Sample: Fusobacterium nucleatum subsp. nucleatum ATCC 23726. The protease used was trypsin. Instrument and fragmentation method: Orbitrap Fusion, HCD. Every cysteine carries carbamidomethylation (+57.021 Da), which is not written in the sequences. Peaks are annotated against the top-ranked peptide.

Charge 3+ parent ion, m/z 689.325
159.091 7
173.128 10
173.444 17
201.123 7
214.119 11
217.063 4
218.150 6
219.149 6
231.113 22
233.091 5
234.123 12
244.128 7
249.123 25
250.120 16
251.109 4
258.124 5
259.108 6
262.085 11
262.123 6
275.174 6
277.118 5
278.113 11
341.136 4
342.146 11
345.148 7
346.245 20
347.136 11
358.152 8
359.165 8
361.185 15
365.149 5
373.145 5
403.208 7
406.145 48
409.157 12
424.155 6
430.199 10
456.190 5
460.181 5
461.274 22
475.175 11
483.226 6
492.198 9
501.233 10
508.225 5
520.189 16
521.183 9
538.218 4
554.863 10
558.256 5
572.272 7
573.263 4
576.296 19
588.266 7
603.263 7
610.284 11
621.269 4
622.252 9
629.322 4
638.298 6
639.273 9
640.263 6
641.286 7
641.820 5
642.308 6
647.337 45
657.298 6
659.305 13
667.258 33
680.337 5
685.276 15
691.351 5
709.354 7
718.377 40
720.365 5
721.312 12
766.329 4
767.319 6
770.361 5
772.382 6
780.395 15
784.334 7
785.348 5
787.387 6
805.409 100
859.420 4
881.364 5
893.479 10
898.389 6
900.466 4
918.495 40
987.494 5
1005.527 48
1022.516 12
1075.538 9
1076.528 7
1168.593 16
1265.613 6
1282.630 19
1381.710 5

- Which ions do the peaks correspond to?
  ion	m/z
y8	805.409
b3-H2O	406.145
y10	1005.527
y6	647.337
y7	718.377
y9	918.495
b5-H2O	667.258
a2	249.123
y4	461.274
y3	346.245
y5	576.296
y12	1282.630
y11	1168.593
internal NY-CO	250.120
b4-H2O	520.189
internal NFV	361.185
b5	685.276
internal FM[+15.9949]N	409.157
internal NYS-H2O	347.136
internal M[+15.9949]N	262.085
internal VN	214.119
internal NY	278.113
b6	784.334
y8++	403.208
internal DK	244.128
y2-NH3	201.123
y2	218.150
b6-NH3	767.319
b7	898.389
y12-NH3	1265.613
y8-H2O	787.387
b3	424.155
b2-H2O	259.108
y13	1381.710
y12++	641.820
b7-NH3	881.364
internal M[+15.9949]NFV	508.225
b2	277.118
y13++	691.351
internal NYS	365.149
b5-CH4SO	621.269
y6-H2O	629.322
b6-H2O	766.329

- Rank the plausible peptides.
  EFM[+15.9949]NFVNYSLSAADDKAK
Reliability: 99%
Also possible: none

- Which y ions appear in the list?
  y2, y3, y4, y5, y6, y7, y8, y9, y10, y11, y12 and y13.

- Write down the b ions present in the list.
  b2, b3, b5, b6 and b7.

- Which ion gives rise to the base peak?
  At m/z 805.409: y8, corresponding to the last 8 residues (SAADDKAK), charge 1+.

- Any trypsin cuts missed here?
  The missed-cleavage count is 1, with no cut after K16.